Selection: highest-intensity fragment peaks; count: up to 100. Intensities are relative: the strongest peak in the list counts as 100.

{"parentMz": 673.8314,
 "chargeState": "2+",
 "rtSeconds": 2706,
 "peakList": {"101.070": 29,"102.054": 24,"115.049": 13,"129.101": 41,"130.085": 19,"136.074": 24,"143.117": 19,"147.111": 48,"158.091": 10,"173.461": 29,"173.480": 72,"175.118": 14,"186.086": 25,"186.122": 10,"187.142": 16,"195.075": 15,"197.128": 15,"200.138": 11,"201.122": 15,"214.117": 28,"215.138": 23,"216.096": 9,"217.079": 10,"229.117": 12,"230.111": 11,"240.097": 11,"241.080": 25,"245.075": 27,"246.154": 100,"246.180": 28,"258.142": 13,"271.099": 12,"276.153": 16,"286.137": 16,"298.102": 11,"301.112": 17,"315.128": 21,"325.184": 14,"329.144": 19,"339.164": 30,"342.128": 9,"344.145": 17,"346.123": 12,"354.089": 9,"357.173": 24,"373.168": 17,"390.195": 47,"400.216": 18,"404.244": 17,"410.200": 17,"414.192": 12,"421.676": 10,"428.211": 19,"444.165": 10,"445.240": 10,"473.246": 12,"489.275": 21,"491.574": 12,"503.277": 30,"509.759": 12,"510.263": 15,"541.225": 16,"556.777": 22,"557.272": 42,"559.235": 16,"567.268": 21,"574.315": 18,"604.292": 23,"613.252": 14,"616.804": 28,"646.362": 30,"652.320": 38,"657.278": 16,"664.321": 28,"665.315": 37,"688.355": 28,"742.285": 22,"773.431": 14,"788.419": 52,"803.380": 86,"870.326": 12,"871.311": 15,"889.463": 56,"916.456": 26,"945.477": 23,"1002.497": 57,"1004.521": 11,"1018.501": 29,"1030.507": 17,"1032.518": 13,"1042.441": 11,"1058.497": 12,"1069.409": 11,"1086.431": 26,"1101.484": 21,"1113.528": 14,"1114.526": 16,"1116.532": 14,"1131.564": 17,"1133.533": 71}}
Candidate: [Carbamyl]-AVDETLADKDAR, 80%
Fragment matches: y2 = 246.154, y10 = 1133.533, y8 = 889.463, y7 = 788.419, precursor-NH3²⁺ = 665.315, y9 = 1018.501, b2 = 214.117, y11²⁺ = 616.804, imm E = 102.054, y5 = 604.292, b10 = 1101.484, y10²⁺ = 567.268, y4 = 489.275, b3 = 329.144, internal VDE = 344.145, b5-H2O = 541.225, b5 = 559.235, y9²⁺ iso1 = 510.263, y1 = 175.118, b1 = 115.049, y9²⁺ = 509.759, internal DET = 346.123, y8²⁺ = 445.240, y1-NH3 = 158.091, a2 = 186.122

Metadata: Sample source (organism): Labeo rohita. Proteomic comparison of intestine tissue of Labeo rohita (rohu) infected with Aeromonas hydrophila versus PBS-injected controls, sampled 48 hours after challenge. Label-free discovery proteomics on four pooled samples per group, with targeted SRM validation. Digestion protease: trypsin. Acquisition details: instrument Orbitrap Fusion, fragmentation HCD.